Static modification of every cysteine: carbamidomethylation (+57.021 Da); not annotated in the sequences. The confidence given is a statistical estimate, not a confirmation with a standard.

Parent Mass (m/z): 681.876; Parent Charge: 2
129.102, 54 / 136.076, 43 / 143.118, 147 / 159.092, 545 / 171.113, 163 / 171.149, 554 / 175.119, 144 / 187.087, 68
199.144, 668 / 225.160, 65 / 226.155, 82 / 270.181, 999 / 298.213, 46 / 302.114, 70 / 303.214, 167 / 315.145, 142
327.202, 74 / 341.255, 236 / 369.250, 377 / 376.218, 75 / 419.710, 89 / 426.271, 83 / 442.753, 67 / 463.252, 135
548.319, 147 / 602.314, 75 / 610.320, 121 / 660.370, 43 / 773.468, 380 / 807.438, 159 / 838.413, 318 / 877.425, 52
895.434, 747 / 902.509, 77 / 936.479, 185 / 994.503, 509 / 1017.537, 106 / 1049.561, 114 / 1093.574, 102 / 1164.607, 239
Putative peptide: VVAVVGPMFSGATK
Chance of being right: 99%
Modifications: none; Bond coverage: 8 of 13; Residues whose order the peaks leave open: P7-M8, G11-K14
Fragment matches: y1-H2O 129.10; int VA-CO 143.12; int VA 171.11; a2 171.15; b2 199.14; b3 270.18; int AVVG 327.20; a4 341.26; b4 369.25; y4 376.22; y8^2+ 419.71; y5 463.25; y6 610.32; y8 838.41; y9-H2O 877.43; y9 895.43; y10 994.50; y11 1093.57; y12 1164.61

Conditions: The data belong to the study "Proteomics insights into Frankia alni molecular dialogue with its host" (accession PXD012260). The specimen is from Frankia alni ACN14a. Experimental condition: strain: ACN14a. Protease: trypsin. Instrument for these spectra: Q Exactive.